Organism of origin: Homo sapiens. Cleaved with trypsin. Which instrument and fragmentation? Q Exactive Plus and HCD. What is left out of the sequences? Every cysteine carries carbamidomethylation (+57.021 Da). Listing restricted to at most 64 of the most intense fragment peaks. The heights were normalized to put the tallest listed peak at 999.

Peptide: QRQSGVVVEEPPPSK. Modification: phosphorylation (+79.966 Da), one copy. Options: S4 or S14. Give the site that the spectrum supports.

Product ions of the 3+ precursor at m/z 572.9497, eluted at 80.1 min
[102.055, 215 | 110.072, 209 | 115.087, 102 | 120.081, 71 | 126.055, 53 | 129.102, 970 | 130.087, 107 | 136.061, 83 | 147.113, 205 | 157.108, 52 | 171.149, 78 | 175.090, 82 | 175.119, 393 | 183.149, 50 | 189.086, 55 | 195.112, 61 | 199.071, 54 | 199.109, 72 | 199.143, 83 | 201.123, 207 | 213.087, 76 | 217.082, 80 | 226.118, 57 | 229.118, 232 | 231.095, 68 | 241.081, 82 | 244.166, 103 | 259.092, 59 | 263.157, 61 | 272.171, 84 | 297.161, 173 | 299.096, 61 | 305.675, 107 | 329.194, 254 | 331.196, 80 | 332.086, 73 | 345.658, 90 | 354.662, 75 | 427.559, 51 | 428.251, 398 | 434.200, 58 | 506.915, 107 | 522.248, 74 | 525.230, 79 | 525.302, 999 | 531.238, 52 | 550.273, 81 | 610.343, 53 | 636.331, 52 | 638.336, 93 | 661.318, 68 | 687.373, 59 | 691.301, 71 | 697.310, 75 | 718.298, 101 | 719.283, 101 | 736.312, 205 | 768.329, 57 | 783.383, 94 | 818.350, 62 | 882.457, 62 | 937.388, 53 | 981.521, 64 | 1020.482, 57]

Result: site S4, QRQS[Phospho]GVVVEEPPPSK. Ion evidence (y4+ at 428.251, y5+ at 525.302 and b6+ at 736.312) fits S4, not S14.

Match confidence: 0.99
Labelled peaks: 102.055 is immonium E; 129.102 is y1-H2O+; 130.087 is y1-NH3+; 147.113 is y1+; 263.157 is y5++; 331.196 is y3+; 428.251 is y4+; 525.302 is y5+; 636.331 is y6-H2O+; 638.336 is b6-H3PO4+; 718.298 is b6-H2O+; 719.283 is b6-NH3+; 736.312 is b6+; 783.383 is y7+; 818.350 is b7-NH3+; 882.457 is y8+; 981.521 is y9+